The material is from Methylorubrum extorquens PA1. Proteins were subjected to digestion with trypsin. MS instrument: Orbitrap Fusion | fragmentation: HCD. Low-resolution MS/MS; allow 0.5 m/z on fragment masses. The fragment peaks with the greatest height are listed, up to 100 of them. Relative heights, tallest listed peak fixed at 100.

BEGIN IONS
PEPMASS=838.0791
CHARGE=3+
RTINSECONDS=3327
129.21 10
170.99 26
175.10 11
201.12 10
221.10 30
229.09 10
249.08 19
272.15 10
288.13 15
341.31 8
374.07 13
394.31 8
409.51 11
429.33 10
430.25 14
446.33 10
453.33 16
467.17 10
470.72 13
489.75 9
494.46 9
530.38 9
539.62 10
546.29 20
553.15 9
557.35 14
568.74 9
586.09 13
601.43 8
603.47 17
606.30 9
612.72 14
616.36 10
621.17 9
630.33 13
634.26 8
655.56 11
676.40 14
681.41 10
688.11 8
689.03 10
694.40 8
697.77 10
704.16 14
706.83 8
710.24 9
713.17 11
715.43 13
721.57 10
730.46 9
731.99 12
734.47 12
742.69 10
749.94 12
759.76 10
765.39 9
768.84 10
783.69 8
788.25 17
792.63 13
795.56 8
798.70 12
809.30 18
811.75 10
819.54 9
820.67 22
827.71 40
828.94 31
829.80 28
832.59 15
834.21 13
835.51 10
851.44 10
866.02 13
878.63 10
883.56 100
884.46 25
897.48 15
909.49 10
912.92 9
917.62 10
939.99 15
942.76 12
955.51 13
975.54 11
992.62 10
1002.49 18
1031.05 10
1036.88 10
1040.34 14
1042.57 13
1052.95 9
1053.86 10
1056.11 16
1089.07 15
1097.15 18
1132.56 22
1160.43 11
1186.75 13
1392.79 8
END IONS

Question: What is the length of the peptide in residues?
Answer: A total of 23 residues.

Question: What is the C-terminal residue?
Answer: Arginine, R.

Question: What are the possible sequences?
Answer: TFANEALPYIADEHAHSATLANR, probability 0.99

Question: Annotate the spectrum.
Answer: 883.56 y16 2+ | 221.10 a2 | 1132.56 y21 2+ | 249.08 b2 | 1097.15 y20 2+ | 939.99 y17 2+ | 1040.34 y19 2+ | 557.35 y5-NH3 or y15 3+ | 175.10 y1 | 975.54 y18 2+ | 851.44 y8-H2O | 272.15 y2-NH3 | 616.36 b6-H2O | 634.26 b6 | 1392.79 y13

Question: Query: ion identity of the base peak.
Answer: m/z 883.56 = y16 2+; the last 16 residues (PYIADEHAHSATLANR), charge 2+.